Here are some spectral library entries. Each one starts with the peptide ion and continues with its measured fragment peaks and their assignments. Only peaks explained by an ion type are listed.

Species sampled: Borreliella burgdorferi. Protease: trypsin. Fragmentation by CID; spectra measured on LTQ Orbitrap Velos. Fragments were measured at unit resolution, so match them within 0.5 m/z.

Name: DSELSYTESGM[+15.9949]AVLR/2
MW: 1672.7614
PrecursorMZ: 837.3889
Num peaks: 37
288.3 18 y2
387.4 10 y3
445.3 9 b4
458.4 18 y4
514.3 7 b5-H2O
532.3 11 b5
605.4 13 y5
662.4 54 y6
663.5 11 y6 13C
672.1 12 y12(2+)
677.3 18 b6-H2O
695.2 16 b6
749.5 62 y7
750.5 20 y7 13C
828.3 100 prec-H2O(2+)
878.5 51 y8
879.5 15 y8 13C
907.5 15 b8-H2O
925.3 21 b8
979.6 80 y9
980.5 28 y9 13C
994.5 11 b9-H2O
1012.5 17 b9
1142.5 50 y10
1143.6 26 y10 13C
1198.4 7 b11-H2O
1216.5 10 b11
1229.6 63 y11
1230.6 25 y11 13C
1287.4 11 b12
1342.7 8 y12
1368.6 19 b13-H2O
1386.6 44 b13
1387.7 17 b13 13C
1481.7 8 b14-H2O
1499.8 22 b14
1500.7 13 b14 13C
Chance of being right: 0.99

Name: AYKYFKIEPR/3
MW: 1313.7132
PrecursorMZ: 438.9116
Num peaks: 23
136.1 9 immonium Y
175.1 2 y1
207.1 22 a2
235.2 5 b2
272.3 50 y2
321.9 4 y5(2+)
361.2 10 y8(3+)
395.3 5 y6(2+)
401.4 16 y3 or b6(2+)
415.5 17 y9(3+)
433.3 16 prec-H2O(3+)
458.0 9 b7(2+)
476.9 35 y7(2+)
514.3 26 y4
515.3 7 y4 13C
522.4 23 b8(2+)
541.0 100 y8(2+)
622.6 22 y9(2+)
642.4 3 y5
673.3 7 b5
674.4 3 b5 13C
801.4 5 b6
802.5 2 b6 13C
Chance of being right: 0.99